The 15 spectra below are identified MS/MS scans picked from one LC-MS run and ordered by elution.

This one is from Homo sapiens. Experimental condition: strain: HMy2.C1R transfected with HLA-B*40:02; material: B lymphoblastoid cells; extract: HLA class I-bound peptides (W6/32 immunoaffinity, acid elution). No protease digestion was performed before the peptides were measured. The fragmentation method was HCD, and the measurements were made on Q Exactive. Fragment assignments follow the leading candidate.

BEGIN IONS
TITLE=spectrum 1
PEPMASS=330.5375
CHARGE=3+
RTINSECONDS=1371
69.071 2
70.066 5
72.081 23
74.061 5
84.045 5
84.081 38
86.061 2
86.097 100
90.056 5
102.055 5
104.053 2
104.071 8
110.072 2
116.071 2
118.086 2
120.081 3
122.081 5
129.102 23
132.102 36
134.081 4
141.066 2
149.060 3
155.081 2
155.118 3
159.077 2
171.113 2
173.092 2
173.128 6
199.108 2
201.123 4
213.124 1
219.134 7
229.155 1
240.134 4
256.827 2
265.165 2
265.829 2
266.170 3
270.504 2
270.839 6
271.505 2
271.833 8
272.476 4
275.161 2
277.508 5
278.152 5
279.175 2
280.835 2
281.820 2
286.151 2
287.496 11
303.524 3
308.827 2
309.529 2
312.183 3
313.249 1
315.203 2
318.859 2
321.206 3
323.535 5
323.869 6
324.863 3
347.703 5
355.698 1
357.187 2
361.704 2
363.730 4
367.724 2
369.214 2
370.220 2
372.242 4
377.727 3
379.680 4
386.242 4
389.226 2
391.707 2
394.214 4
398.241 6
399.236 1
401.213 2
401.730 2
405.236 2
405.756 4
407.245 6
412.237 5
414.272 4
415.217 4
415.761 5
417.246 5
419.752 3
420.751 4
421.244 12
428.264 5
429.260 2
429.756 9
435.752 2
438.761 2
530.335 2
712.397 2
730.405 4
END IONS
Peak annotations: y1 132.102 | y2 219.134 | b3 386.242 | b8++ 429.756 | y2-H2O 201.123 | b2-H2O 240.134 | b3-NH3 369.214 | b7-NH3++ 377.727 | b8-H2O++ 420.751 | b8-NH3++ 421.244 | p-NH3+++ 324.863 | immonium E-H2O 84.045 | immonium K-NH3 84.081 | immonium L/I 86.097 | immonium E 102.055
Shortlist:
#1 KEKGKSISL [85%]
#2 something else [15%]

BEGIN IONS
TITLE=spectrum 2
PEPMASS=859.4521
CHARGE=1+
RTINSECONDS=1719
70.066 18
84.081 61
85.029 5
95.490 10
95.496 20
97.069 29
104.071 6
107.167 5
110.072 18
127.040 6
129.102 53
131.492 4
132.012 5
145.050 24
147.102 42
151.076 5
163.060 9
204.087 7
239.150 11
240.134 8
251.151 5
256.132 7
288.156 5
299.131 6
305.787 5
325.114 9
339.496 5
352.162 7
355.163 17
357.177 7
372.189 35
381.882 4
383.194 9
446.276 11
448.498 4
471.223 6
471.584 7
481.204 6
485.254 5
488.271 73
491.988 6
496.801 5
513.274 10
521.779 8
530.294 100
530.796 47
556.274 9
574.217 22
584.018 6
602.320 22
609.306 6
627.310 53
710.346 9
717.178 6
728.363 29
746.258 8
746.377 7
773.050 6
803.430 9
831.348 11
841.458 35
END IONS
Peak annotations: y5 488.271 | y6 602.320 | b3 372.189 | b5 556.274 | b6 627.310 | b7 728.363 | b6-H2O 609.306 | b7-H2O 710.346 | p-H2O 841.458 | int. PSA 256.132 | int. PSAT 357.177 | immonium P 70.066 | immonium K-NH3 84.081
Shortlist:
#1 KENPSATL [99%]

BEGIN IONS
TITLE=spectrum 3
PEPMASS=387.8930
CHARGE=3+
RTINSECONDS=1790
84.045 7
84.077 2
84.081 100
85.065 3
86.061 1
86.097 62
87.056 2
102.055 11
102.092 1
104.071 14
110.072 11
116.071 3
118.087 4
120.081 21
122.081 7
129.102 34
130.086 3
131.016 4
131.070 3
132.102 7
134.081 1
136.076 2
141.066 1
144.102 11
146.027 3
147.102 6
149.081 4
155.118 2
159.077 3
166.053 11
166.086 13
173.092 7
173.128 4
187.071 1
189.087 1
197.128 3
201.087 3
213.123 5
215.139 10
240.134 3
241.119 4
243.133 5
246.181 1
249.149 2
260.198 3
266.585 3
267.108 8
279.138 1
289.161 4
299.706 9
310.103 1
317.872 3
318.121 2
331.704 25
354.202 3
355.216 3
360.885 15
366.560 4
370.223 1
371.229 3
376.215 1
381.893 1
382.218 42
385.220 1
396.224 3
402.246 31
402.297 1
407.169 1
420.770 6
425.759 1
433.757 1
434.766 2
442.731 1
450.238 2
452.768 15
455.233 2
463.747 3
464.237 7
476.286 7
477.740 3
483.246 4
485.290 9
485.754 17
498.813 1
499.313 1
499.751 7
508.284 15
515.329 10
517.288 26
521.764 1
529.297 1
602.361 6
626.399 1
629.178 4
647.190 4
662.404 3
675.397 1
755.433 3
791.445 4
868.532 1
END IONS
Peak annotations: y1 166.053 | y2 279.138 | y5 662.404 | y5++ 331.704 | y6 791.445 | y6++ 396.224 | y7++ 452.768 | y8++ 517.288 | b3 371.229 | b6 755.433 | b8++ 498.813 | y2-CH4SO 215.139 | y5-CH4SO++ 299.706 | y7-CH4SO++ 420.770 | y8-CH4SO++ 485.290 | y8-H2O++ 508.284 | b2-H2O 240.134 | b2-NH3 241.119 | b3-NH3 354.202 | b4-NH3 483.246 | b7-NH3++ 433.757 | p-CH4SO+++ 366.560 | p-H2O+++ 381.893 | p-NH3+++ 382.218 | int. EVR 385.220 | immonium E-H2O 84.045 | immonium K-NH3 84.081 | immonium L/I 86.097 | immonium E 102.055 | b8++ isotope 499.313
Shortlist:
#1 KELEVRKLM(ox) [99%]

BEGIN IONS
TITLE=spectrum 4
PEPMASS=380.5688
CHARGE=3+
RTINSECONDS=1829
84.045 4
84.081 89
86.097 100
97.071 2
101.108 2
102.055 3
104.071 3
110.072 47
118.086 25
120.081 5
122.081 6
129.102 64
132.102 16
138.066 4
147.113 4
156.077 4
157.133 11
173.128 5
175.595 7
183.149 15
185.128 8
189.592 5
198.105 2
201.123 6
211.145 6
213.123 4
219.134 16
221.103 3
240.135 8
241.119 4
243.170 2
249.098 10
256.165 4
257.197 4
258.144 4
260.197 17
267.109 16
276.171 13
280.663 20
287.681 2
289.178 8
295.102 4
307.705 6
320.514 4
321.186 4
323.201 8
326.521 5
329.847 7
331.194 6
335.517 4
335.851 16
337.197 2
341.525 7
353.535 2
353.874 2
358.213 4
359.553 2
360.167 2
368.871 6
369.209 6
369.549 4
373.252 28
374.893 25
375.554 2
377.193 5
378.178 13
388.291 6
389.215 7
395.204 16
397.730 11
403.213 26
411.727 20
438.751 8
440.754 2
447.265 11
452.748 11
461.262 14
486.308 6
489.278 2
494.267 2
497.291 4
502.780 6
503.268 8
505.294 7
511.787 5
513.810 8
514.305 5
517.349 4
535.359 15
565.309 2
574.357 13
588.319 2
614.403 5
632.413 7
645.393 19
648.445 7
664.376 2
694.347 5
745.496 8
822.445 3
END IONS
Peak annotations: y1 132.102 | y2 260.197 | y3 388.291 | y4 535.359 | y5 648.445 | y6 745.496 | y6++ 373.252 | b2 258.144 | b3 395.204 | b3++ 198.105 | b7++ 440.754 | y2-NH3 243.170 | y4-H2O 517.349 | b2-H2O 240.135 | b2-NH3 241.119 | b3-H2O 377.193 | b3-NH3 378.178 | b3-NH3++ 189.592 | b5-NH3 588.319 | a1 101.108 | p-NH3+++ 374.893 | int. PLF 358.213 | int. PLFK 486.308 | int. PLFKK 614.403 | immonium E-H2O 84.045 | immonium K-NH3 84.081 | immonium L/I 86.097 | immonium E 102.055 | immonium H 110.072 | immonium F 120.081
Shortlist:
#1 KEHPLFKKL [99%]

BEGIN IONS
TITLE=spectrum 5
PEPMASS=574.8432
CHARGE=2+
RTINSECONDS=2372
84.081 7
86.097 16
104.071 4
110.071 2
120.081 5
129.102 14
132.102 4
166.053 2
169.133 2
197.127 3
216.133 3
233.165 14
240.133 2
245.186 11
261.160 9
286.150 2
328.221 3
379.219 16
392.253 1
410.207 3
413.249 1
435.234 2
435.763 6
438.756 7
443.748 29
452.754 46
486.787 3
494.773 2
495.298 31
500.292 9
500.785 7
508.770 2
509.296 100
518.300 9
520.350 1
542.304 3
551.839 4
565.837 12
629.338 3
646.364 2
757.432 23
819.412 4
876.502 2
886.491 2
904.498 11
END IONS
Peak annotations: y1 132.102 | y2 245.186 | y3 392.253 | y4 520.350 | b2 286.150 | b4 542.304 | b5 629.338 | b6 757.432 | b6++ 379.219 | b7 904.498 | b7++ 452.754 | b8++ 509.296 | b7-H2O 886.491 | b7-H2O++ 443.748 | b8-H2O++ 500.292 | b8-NH3++ 500.785 | a7 876.502 | p-H2O++ 565.837 | int. SK 216.133 | int. FI-CO 233.165 | int. FI 261.160 | immonium K-NH3 84.081 | immonium L/I 86.097 | immonium F 120.081
Shortlist:
#1 REKQSKFIL [99%]

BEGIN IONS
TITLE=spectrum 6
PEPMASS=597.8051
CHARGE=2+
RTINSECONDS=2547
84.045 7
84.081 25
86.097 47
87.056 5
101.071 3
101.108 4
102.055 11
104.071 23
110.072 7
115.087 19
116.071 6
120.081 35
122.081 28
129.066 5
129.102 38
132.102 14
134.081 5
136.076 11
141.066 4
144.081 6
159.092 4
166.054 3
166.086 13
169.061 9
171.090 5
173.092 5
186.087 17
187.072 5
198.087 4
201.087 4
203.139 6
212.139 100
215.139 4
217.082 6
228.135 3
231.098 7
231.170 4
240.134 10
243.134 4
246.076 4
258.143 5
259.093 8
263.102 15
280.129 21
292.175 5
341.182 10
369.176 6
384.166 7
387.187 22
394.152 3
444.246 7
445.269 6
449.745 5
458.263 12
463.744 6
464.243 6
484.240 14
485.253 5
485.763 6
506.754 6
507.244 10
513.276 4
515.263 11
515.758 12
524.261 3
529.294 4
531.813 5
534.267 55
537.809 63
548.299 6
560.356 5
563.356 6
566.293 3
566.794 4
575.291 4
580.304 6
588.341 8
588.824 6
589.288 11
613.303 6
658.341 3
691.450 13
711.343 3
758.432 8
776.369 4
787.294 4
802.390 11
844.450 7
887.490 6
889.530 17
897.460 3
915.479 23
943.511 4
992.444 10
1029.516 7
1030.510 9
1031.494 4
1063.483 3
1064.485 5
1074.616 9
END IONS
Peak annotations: y1 166.086 | y2 280.129 | b2 258.143 | b7 802.390 | b8 915.479 | b9 1029.516 | b9++ 515.263 | y2-NH3 263.102 | b2-H2O 240.134 | b8-H2O 897.460 | b9-NH3++ 506.754 | a1 101.108 | p-NH3++ 589.288 | immonium E-H2O 84.045 | immonium K-NH3 84.081 | immonium L/I 86.097 | immonium N 87.056 | immonium E 102.055 | immonium F 120.081 | b9 isotope 1030.510
Shortlist:
#1 KEKTGEEINF [90%]

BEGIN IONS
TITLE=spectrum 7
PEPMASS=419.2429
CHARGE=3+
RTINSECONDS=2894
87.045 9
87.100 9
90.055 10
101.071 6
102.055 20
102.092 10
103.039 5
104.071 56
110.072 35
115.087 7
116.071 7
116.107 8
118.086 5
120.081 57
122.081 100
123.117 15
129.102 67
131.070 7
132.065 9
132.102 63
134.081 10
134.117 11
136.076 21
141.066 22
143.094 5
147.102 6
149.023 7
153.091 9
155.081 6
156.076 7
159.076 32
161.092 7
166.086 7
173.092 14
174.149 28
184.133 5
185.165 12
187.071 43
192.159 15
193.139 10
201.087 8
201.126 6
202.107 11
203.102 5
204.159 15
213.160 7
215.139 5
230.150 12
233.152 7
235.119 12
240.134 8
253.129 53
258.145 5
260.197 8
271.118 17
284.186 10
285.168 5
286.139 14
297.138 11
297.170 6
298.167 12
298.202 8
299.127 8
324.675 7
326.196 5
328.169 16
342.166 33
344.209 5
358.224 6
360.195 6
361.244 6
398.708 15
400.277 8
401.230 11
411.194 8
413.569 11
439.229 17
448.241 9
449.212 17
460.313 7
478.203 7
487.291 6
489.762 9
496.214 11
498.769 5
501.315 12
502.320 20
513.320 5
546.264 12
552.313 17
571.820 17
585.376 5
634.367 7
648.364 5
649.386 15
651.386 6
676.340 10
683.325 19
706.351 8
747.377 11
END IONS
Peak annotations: y1 132.102 | y2 260.197 | y3 361.244 | y4 460.313 | b3 449.212 | b4 546.264 | b5 683.325 | b5++ 342.166 | b6++ 398.708 | b7++ 448.241 | b8++ 498.769 | b8-H2O++ 489.762 | p-NH3+++ 413.569 | immonium E 102.055 | immonium H 110.072 | immonium Y 136.076
Shortlist:
#1 REYPHIVTKL [99%]

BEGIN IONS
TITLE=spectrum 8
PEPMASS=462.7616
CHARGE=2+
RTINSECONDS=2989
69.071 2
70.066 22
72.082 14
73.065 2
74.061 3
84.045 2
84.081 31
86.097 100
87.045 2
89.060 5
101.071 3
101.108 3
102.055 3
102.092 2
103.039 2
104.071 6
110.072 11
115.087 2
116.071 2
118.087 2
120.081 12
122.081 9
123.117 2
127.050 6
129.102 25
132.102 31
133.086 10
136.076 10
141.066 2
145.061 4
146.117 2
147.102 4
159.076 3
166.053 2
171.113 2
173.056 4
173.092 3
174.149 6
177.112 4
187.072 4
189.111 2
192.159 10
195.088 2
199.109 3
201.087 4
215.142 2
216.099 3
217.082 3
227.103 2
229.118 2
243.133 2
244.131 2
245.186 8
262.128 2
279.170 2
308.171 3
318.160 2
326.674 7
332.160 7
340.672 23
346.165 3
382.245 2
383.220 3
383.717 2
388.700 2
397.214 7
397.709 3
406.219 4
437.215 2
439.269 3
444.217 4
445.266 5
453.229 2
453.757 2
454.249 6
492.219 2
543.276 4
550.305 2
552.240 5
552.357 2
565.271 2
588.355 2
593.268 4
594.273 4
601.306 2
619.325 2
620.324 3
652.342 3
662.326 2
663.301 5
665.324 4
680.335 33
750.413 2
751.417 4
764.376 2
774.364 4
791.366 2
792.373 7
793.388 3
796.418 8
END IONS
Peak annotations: y1 132.102 | y2 245.186 | y3 382.245 | y4 439.269 | y5 552.357 | y7 796.418 | b2 244.131 | b5 543.276 | b6 680.335 | b6++ 340.672 | b7++ 397.214 | b2-NH3 227.103 | b6-H2O 662.326 | b6-NH3 663.301 | b6-NH3++ 332.160 | b7-NH3++ 388.700 | a1 101.108 | a6 652.342 | p-H2O++ 453.757 | p-NH3++ 454.249 | int. IG 171.113 | int. GH 195.088 | int. EI 243.133 | int. IGH 308.171 | int. EIGH 437.215 | immonium E-H2O 84.045 | immonium K-NH3 84.081 | immonium L/I 86.097 | immonium E 102.055 | immonium H 110.072
Shortlist:
#1 KDEIGHIL [99%]

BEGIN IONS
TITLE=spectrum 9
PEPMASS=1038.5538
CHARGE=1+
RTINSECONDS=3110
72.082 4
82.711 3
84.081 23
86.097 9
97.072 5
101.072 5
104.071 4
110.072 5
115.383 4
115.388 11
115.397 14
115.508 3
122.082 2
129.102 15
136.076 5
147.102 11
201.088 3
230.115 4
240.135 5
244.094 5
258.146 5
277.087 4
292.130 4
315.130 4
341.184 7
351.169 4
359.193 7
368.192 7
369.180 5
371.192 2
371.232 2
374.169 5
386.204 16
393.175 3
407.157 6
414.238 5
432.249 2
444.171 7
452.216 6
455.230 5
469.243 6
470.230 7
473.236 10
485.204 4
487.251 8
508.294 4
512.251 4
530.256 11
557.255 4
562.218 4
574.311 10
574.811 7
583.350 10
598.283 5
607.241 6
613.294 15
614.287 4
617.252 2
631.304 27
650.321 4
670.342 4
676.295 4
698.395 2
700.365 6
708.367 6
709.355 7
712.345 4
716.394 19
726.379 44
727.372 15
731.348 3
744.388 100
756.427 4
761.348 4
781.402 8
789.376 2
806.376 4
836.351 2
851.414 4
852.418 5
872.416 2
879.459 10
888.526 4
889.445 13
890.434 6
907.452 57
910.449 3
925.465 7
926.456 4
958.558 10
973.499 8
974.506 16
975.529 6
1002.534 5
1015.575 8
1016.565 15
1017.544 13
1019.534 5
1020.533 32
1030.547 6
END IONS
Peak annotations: y7 781.402 | y8 910.449 | b2 258.146 | b3 386.204 | b4 473.236 | b5 530.256 | b6 631.304 | b7 744.388 | b8 907.452 | b4-H2O 455.230 | b5-H2O 512.251 | b6-H2O 613.294 | b7-H2O 726.379 | b8-H2O 889.445 | b8-NH3 890.434 | a7 716.394 | a8 879.459 | p-H2O 1020.533 | int. SGTI 359.193 | int. QSGT 374.169 | immonium K-NH3 84.081 | immonium L/I 86.097 | immonium Q 101.072 | immonium Y 136.076
Shortlist:
#1 KEQSGTIYL [90%]

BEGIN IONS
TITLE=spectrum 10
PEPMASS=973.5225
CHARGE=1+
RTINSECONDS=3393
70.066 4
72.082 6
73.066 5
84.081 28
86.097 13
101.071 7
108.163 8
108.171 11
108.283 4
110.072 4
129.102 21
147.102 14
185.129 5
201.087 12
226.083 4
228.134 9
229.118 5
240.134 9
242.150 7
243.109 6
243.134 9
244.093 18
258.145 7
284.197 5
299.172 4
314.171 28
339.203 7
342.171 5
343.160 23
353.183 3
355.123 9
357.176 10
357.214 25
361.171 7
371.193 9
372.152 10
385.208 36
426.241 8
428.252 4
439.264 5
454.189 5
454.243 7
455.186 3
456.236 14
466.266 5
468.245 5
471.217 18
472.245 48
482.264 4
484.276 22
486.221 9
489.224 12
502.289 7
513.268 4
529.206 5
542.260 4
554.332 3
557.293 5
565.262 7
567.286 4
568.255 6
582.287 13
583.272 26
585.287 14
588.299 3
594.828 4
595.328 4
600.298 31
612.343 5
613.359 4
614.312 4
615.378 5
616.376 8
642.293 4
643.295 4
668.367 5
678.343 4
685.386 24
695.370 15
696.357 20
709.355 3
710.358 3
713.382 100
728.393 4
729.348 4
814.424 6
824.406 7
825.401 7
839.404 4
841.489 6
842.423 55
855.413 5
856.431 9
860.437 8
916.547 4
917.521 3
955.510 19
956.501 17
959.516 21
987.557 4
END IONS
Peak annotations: y4 502.289 | b2 258.145 | b3 357.214 | b4 472.245 | b5 600.298 | b6 713.382 | b7 842.423 | y2-H2O 243.134 | y4-H2O 484.276 | b5-H2O 582.287 | b5-NH3 583.272 | b6-H2O 695.370 | b6-NH3 696.357 | b7-H2O 824.406 | b7-NH3 825.401 | a6 685.386 | p-H2O 955.510 | p-NH3 956.501 | int. EV 229.118 | int. QI 242.150 | int. DQ 244.093 | int. VDQ 343.160 | int. QIE-H2O 353.183 | int. DQI 357.176 | int. QIE 371.193 | int. DQIE 486.221 | immonium V 72.082 | immonium K-NH3 84.081 | immonium L/I 86.097 | immonium Q 101.071
Shortlist:
#1 KEVDQIEL [99%]

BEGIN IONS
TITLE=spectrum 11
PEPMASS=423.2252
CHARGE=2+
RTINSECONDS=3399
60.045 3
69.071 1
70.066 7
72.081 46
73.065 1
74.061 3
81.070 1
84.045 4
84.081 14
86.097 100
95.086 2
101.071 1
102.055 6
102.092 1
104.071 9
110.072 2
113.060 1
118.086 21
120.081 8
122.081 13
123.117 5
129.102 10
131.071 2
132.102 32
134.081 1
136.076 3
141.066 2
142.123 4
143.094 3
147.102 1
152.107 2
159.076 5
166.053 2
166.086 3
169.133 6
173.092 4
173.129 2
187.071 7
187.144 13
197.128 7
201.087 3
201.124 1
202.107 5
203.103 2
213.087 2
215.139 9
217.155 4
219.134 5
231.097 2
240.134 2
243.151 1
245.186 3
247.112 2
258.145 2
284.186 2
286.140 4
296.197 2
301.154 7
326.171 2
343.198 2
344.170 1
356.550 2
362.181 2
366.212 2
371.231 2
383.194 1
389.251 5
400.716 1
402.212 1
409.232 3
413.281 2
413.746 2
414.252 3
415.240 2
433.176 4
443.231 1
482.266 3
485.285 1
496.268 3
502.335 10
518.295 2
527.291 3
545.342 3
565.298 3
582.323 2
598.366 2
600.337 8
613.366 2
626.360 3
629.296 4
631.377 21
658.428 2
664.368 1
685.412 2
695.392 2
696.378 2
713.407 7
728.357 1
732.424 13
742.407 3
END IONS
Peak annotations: y1 118.086 | y2 217.155 | b2 187.071 | b3 286.140 | b4 433.176 | b6 629.296 | b7 728.357 | b6-CH4SO 565.298 | b7-CH4SO 664.368 | a2 159.076 | a3 258.145 | immonium P 70.066 | immonium V 72.081 | immonium E-H2O 84.045 | immonium E 102.055
Shortlist:
#1 GEVM(ox)PVVV [98%]

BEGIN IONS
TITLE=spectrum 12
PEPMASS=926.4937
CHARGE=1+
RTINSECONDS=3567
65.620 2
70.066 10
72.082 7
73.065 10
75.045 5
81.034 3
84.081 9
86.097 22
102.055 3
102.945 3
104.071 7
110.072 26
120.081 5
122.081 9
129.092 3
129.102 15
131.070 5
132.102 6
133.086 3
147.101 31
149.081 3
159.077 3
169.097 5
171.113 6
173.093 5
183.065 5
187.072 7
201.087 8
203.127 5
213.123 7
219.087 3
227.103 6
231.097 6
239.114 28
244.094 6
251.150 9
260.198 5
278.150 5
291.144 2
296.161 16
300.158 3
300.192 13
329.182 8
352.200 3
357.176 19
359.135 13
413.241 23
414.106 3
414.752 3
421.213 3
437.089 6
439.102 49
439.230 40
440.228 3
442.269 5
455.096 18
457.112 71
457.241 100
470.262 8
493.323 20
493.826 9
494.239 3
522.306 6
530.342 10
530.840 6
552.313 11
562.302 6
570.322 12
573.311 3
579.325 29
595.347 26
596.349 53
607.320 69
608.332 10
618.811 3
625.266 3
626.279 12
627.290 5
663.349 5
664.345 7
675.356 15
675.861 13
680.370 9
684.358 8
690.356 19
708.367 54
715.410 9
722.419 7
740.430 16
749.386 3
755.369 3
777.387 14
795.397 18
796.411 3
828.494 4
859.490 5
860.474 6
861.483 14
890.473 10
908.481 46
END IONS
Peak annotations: y1 132.102 | y4 457.241 | y5 570.322 | y7 740.430 | b2 187.072 | b3 244.094 | b4 357.176 | b5 470.262 | b6 607.320 | b7 708.367 | b8 795.397 | y4-H2O 439.230 | y5-H2O 552.313 | y7-H2O 722.419 | b7-H2O 690.356 | b8-H2O 777.387 | a2 159.077 | a4 329.182 | a5 442.269 | a6 579.325 | a7 680.370 | p-H2O 908.481 | int. IHT 352.200 | immonium L/I 86.097 | immonium H 110.072
Shortlist:
#1 ADGLIHTSL [99%]

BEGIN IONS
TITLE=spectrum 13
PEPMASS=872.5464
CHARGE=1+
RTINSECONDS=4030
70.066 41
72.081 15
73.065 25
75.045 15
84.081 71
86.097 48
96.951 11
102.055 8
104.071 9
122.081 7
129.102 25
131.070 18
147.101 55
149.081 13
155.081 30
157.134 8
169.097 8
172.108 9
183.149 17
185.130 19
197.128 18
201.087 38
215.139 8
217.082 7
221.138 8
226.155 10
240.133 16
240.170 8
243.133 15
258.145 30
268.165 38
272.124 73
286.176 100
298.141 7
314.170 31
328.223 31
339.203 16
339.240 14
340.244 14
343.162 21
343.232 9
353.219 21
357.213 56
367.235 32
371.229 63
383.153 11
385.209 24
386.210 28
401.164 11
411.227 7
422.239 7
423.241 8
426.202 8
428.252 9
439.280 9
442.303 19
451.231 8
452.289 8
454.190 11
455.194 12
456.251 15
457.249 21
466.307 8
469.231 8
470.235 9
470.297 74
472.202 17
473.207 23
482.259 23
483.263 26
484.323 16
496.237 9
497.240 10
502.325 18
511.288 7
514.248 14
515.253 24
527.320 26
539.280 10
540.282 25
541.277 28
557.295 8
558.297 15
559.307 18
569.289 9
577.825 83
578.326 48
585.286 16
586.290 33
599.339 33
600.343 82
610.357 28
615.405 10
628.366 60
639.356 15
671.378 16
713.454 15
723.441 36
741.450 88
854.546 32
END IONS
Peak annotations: y5 502.325 | y6 615.405 | b2 258.145 | b3 371.229 | b4 470.297 | b5 527.320 | b6 628.366 | b7 741.450 | y3-H2O 328.223 | b4-H2O 452.289 | b6-H2O 610.357 | b7-H2O 723.441 | a3 343.232 | a4 442.303 | a7 713.454 | immonium V 72.081 | immonium K-NH3 84.081 | immonium L/I 86.097 | immonium E 102.055
Shortlist:
#1 KEIVGTLL [90%]
#2 KEVAVTLI [10%]
The evidence is split between these peptides.

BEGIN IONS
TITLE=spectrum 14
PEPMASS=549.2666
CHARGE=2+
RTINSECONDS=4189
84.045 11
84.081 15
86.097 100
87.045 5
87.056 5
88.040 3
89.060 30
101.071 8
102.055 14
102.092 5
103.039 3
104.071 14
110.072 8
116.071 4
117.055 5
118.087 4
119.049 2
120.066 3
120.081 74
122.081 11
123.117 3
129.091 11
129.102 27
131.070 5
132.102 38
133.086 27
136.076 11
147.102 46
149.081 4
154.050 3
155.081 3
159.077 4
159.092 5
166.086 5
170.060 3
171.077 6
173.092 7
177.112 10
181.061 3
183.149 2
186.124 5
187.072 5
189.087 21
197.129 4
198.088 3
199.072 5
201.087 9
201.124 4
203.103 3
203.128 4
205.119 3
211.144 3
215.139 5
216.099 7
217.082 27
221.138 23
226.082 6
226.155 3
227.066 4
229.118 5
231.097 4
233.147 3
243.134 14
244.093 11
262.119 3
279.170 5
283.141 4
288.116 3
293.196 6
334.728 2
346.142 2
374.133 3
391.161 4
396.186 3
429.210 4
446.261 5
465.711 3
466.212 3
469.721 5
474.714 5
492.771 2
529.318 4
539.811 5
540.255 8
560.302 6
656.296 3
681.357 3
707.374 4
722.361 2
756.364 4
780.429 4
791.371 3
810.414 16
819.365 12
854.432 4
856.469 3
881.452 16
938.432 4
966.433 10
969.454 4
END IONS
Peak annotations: y1 132.102 | y4 446.261 | y5 560.302 | y6 707.374 | b2 244.093 | b3 391.161 | b8 966.433 | y2-H2O 243.134 | b2-H2O 226.082 | b2-NH3 227.066 | b3-NH3 374.133 | b8-H2O++ 474.714 | a1 101.071 | a2 216.099 | a8 938.432 | int. NGKE 429.210 | int. FFNG 466.212 | immonium E-H2O 84.045 | immonium K-NH3 84.081 | immonium L/I 86.097 | immonium N 87.056 | immonium D 88.040 | immonium E 102.055 | immonium F 120.081
Shortlist:
#1 QDFFNGKEL [85%]
#2 something else [15%]
Probably co-isolated: SEAPRDYFL [z=2] - b2 217.082 | y2 279.170 | b6 656.296 | y6 810.414 | b7 819.365 | y7 881.452

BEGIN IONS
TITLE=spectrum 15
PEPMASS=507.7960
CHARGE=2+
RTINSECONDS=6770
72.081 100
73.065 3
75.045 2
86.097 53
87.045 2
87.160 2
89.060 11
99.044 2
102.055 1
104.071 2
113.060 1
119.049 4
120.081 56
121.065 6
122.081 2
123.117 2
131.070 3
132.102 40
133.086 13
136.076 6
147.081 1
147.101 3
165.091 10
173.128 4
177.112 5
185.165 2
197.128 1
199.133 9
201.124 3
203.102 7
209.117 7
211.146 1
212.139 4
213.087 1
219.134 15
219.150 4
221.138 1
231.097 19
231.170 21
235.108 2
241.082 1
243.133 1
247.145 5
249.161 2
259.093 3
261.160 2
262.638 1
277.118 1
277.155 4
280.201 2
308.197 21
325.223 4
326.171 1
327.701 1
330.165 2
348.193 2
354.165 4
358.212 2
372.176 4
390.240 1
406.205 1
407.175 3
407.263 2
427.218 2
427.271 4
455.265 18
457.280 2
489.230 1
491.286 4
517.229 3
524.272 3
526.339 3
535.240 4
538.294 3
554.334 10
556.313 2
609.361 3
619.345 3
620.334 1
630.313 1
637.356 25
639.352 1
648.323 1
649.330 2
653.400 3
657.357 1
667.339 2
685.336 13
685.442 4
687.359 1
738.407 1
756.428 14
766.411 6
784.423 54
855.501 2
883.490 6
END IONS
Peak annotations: y1 132.102 | y2 231.170 | b2 231.097 | b3 330.165 | b4 427.218 | b5 524.272 | b6 637.356 | b7 784.423 | b8 883.490 | b2-H2O 213.087 | b6-H2O 619.345 | b7-H2O 766.411 | a2 203.102 | a6 609.361 | a7 756.428 | a8 855.501 | int. VP 197.128 | int. FV-CO 219.150 | int. FV 247.145 | int. LF 261.160 | int. PPL 308.197 | int. EVP 326.171 | int. PLF 358.212 | int. VPPL 407.263 | int. PPLF 455.265 | int. PLFV 457.280 | int. PPLFV 554.334 | immonium V 72.081 | immonium L/I 86.097 | immonium E 102.055 | immonium F 120.081
Shortlist:
#1 TEVPPLFVI [99%]